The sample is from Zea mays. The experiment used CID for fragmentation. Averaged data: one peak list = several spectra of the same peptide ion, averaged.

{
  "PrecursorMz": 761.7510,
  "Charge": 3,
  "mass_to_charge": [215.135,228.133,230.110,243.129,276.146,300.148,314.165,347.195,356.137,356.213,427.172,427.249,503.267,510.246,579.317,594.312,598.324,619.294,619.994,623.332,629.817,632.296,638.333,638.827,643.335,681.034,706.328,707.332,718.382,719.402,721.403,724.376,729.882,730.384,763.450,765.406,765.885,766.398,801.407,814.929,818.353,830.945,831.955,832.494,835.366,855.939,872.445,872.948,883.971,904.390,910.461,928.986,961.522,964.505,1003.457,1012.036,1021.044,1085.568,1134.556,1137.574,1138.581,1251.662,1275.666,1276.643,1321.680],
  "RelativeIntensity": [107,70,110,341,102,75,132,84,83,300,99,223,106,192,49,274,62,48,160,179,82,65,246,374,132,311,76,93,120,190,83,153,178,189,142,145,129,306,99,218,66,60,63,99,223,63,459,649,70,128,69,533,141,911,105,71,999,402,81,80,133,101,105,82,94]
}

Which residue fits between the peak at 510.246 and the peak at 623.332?
A residue mass of 113.084, that of leucine or isoleucine (L/I), matches the observed gap of 113.086.

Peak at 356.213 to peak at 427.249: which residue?
A residue mass of 71.037, that of alanine (A), matches the observed gap of 71.036.

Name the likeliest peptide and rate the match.
LEIAIDVAHALTYLHLYAEK
Estimated probability: 99%

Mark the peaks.
  276.146 y2
  510.246 y4
  623.332 y5
  1137.574 y9
  1321.680 y11
  729.882 y12++
  765.406 y13++
  814.929 y14++
  872.445 y15++
  928.986 y16++
  964.505 y17++
  643.335 y17+++
  1021.044 y18++
  681.034 y18+++
  1085.568 y19++
  243.129 b2
  356.213 b3
  427.249 b4
  830.945 b15++
  1012.036 y18-H2O++
  215.135 a2
  300.148 internal-AID
  314.165 internal-EIA
  730.384 y12++ isotope
  872.948 y15++ isotope